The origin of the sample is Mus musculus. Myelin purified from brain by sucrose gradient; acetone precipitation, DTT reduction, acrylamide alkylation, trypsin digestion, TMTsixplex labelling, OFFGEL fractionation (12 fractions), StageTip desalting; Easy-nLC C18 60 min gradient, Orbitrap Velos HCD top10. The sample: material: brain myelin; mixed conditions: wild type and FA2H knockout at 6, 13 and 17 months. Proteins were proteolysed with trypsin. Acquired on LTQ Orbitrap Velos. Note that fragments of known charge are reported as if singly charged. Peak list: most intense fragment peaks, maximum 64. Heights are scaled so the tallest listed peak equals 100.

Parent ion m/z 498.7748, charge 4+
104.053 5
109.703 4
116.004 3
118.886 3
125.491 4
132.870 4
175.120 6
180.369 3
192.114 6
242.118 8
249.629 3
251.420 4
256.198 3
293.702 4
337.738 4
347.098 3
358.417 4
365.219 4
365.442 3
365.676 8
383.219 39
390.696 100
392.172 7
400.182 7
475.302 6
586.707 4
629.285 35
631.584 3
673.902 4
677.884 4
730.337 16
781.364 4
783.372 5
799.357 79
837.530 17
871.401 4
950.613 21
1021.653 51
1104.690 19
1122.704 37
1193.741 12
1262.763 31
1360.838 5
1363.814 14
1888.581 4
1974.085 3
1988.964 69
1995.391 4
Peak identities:
  175.120 y1
  383.219 y3
  192.114 y3++
  249.629 y4++
  629.285 y5
  730.337 y6
  365.676 y6++
  799.357 y7
  400.182 y7++
  337.738 b2++
  837.530 b3
  950.613 b4
  1021.653 b5
  1122.704 b6
  1193.741 b7
  1262.763 b8
  1363.814 b9
  1104.690 b6-H2O
  673.902 b9-NH3++
  104.053 imm. M
Best hit: (+229.16)-SK(+229.16)YLATAS(-18.01)TMDHAR
Chance of being right: 0.90
Close rivals: none in contention
Modifications: a TMT 6/10/11-plex tag on the N-terminus, a TMT 6/10/11-plex tag on K2 and dehydration on S8 | Molecular formula: C81[13C]8H144N22[15N]2O25S | Theoretical neutral mass: 1991.0664 Da | Error: +1.8 ppm | Protein: Myelin basic protein (Mbp, P04370) | Protein positions: 144-157 | Protein's organism: Mus musculus | Neutral mass: 1991.070 Da